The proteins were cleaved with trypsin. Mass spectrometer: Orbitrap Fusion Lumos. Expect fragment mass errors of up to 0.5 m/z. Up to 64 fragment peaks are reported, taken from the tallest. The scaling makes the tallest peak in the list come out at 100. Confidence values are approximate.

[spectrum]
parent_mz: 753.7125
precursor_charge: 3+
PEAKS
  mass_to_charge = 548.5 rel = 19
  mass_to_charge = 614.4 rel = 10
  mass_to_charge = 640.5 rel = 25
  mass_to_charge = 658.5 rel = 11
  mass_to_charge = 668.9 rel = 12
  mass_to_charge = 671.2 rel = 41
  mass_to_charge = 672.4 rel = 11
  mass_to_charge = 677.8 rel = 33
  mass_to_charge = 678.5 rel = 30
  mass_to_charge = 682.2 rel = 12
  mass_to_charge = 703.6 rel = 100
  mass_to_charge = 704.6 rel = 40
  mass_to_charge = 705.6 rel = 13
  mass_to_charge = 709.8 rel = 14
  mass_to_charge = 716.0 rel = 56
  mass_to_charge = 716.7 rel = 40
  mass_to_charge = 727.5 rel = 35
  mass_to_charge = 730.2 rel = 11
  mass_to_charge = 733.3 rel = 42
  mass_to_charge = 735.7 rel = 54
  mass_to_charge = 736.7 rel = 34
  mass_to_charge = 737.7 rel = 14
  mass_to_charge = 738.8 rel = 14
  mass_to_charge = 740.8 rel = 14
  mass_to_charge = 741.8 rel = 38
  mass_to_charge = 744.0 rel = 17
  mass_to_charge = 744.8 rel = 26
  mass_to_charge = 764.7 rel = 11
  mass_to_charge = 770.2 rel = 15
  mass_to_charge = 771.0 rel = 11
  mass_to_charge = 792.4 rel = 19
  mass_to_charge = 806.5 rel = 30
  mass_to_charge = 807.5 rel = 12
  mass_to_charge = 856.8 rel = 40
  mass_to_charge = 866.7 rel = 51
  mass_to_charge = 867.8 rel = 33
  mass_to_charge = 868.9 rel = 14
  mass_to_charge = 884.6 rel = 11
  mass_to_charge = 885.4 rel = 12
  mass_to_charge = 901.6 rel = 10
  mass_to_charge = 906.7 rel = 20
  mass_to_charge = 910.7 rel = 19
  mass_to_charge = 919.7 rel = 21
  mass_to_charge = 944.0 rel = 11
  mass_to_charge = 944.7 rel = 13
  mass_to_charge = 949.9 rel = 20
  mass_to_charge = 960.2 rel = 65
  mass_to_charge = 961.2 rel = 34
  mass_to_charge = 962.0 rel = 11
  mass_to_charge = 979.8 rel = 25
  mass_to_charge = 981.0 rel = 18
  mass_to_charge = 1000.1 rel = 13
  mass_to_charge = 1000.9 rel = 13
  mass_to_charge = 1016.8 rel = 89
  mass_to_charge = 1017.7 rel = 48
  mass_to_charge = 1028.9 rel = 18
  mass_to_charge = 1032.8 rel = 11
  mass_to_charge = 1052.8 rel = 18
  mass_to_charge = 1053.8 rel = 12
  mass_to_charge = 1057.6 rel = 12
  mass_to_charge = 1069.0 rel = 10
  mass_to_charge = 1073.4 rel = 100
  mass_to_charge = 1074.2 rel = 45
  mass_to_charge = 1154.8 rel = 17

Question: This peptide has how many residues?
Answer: Residue count: 22.

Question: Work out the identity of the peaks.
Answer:
671.2: b13²⁺
856.8: b16²⁺
727.5: b14²⁺
806.5: y8
919.7: y9
949.9: b18²⁺
792.4: b15²⁺
548.5: y6
1028.9: b20²⁺
1000.1: b19²⁺
944.7: b9
1057.6: b10
885.4: b17²⁺
807.5: y8 isotope
1032.8: y10
658.5: y13²⁺
614.4: b12²⁺

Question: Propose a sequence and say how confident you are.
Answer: SSHPYGSDLLGLILEEGETGGK
Confidence in the match: 0.99

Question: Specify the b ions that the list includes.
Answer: b9, b10, b12, b13, b14, b15, b16, b17, b18, b19 and b20.

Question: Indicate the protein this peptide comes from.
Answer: Uncharacterized protein (SELMODRAFT_442589, D8RU80), residues 288 to 309; it is shared, with other genes numbering 1.